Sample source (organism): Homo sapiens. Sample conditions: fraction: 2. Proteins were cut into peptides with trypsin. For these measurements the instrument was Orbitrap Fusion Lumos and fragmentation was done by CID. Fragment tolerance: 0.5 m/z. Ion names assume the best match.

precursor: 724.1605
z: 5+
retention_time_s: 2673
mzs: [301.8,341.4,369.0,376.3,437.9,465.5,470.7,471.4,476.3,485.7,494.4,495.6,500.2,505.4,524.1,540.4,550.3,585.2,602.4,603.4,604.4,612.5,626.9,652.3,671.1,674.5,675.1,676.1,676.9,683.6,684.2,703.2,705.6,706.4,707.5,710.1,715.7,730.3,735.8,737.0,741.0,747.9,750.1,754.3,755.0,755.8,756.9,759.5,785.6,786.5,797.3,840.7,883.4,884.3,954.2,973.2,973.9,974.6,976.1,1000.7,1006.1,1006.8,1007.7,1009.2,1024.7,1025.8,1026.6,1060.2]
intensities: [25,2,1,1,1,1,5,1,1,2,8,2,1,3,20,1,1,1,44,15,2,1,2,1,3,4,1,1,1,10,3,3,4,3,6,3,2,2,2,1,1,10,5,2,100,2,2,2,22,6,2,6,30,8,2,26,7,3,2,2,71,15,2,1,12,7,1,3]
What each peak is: 505.4 y2 +EK[TMT6plex], 602.4 y3 +P, 1024.7 y16++, 1060.2 y17++ +A, 671.1 b11++, 750.1 b13++ +SA, 785.6 b14++ +A, 883.4 b23+++, 973.2 b26+++ +PDG, 301.8 b3++ or y3++, 683.6 y16+++ or y4-H2O, 1006.1 y27+++ or b27+++, 603.4 y3 isotope
Top hit: [TMT6plex]-RSEDEPPAASASAAPPPQRDEEEPDGVPEK[TMT6plex]
Probability correct: 0.99
Modified residues: a TMT 6/10/11-plex tag on the N-terminus and a TMT 6/10/11-plex tag on K30
Elemental formula: C147[13C]8H244N40[15N]2O57
Theoretical neutral mass: 3615.7695 Da
Matched intensity: 49%
Organism: Homo sapiens
Observed mass: 3615.766 Da